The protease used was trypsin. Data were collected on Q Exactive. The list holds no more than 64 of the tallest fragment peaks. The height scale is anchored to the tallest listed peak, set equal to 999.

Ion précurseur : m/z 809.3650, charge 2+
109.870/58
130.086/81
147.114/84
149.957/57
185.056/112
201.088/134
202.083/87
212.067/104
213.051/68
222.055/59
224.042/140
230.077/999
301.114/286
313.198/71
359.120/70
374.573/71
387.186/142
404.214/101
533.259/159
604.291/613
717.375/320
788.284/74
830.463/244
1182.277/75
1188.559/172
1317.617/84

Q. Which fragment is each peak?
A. y(1)+ 147.114, y(3)+ 404.214, y(4)+ 533.259, y(5)+ 604.291, y(6)+ 717.375, y(7)+ 830.463, y(10)+ 1188.559, y(11)+ 1317.617, b(2)+ 230.077, b(3)+ 301.114, b(7)+ 788.284, y(1)-NH3+ 130.086, y(3)-NH3+ 387.186, b(2)-H2O+ 212.067, b(2)-NH3+ 213.051, a(2)+ 202.083, int(AE) 201.088, int(EDN) 359.120

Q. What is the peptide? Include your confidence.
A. {"DNAEDNEIIAEQEK": "99%"}

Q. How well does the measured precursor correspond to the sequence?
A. From the calculated m/z, 809.3656, an error of -0.7 ppm follows.

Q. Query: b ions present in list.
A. b2, b3 and b7.

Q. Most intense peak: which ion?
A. The ion b(2)+ gives the peak at m/z 230.077; it corresponds to the first 2 residues (DN), charge 1+.